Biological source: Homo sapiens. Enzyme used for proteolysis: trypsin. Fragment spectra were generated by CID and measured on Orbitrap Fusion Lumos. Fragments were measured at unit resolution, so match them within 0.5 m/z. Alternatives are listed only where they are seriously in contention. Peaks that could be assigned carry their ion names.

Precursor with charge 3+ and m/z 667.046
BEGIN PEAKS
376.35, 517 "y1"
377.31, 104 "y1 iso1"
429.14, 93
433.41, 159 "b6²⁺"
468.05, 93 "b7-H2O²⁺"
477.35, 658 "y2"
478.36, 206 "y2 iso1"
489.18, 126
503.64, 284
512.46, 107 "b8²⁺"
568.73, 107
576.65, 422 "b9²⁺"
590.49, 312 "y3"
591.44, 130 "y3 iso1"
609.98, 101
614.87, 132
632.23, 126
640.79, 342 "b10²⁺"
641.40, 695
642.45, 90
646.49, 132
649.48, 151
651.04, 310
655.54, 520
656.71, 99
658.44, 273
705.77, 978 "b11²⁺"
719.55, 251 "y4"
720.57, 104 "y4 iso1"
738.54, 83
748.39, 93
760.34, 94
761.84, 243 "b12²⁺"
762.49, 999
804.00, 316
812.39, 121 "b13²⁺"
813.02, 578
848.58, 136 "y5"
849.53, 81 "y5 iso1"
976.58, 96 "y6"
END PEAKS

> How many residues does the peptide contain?
14 residues in total.

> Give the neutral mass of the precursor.
1998.116 Da, found by subtracting 1.00728 from the m/z and multiplying the difference by 3.

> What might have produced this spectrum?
{"(+229.16)-HSGLLQSAQEELTK(+229.16)": "high, 99%"}

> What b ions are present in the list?
b6, b8, b9, b10, b11, b12 and b13.

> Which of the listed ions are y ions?
y1, y2, y3, y4, y5 and y6.

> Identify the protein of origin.
Kinesin-like protein KIF15 (KIF15, Q9NS87), residues 1082 to 1095.

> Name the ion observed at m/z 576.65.
m/z 576.65 is assigned as b9²⁺, that is, the first 9 residues (HSGLLQSAQ), charge 2+.